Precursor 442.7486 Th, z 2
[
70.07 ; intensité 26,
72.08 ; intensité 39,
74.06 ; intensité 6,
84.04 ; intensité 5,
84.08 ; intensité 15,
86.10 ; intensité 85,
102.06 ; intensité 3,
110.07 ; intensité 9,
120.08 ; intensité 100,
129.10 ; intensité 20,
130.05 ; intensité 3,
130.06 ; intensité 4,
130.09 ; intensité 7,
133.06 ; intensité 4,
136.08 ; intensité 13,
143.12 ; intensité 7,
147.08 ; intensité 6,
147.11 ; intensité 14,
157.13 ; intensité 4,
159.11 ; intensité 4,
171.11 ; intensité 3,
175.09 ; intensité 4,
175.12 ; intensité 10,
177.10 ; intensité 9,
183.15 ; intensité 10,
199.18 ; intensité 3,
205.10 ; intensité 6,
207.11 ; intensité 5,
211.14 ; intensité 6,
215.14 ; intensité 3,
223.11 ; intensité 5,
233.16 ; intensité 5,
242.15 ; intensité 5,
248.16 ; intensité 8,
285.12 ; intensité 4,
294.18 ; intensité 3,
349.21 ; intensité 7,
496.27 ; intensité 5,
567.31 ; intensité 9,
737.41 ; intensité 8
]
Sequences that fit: {"FGIAFTTK": 0.99}
Mods: none | Chemical formula: C43H65N9O11 | Organism: Phaeodactylum tricornutum | Observed mass: 883.483 Da | Stretches of unproven order: none
Fragment matches:
[
70.07 ; intensité 26 "?",
72.08 ; intensité 39 "?",
74.06 ; intensité 6 "T immonium",
84.04 ; intensité 5 "?",
84.08 ; intensité 15 "K-NH3 immonium",
86.10 ; intensité 85 "L/I immonium",
102.06 ; intensité 3 "?",
110.07 ; intensité 9 "?",
120.08 ; intensité 100 "F immonium",
129.10 ; intensité 20 "y1-H2O",
130.05 ; intensité 3 "?",
130.06 ; intensité 4 "?",
130.09 ; intensité 7 "y1-NH3",
133.06 ; intensité 4 "?",
136.08 ; intensité 13 "?",
143.12 ; intensité 7 "int GI-CO",
147.08 ; intensité 6 "?",
147.11 ; intensité 14 "y1",
157.13 ; intensité 4 "?",
159.11 ; intensité 4 "?",
171.11 ; intensité 3 "int GI",
175.09 ; intensité 4 "?",
175.12 ; intensité 10 "?",
177.10 ; intensité 9 "a2",
183.15 ; intensité 10 "?",
199.18 ; intensité 3 "?",
205.10 ; intensité 6 "b2",
207.11 ; intensité 5 "?",
211.14 ; intensité 6 "?",
215.14 ; intensité 3 "?",
223.11 ; intensité 5 "?",
233.16 ; intensité 5 "?",
242.15 ; intensité 5 "int GIA",
248.16 ; intensité 8 "y2",
285.12 ; intensité 4 "?",
294.18 ; intensité 3 "?",
349.21 ; intensité 7 "y3",
496.27 ; intensité 5 "y4",
567.31 ; intensité 9 "y5",
737.41 ; intensité 8 "y7"
]

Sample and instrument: Sample organism: Phaeodactylum tricornutum. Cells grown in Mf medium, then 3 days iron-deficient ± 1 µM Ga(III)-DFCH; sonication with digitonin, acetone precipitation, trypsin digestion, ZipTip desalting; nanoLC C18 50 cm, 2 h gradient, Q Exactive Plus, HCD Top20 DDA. Sample conditions: material: cells. Protease: trypsin. What were the spectra measured on? Q Exactive Plus.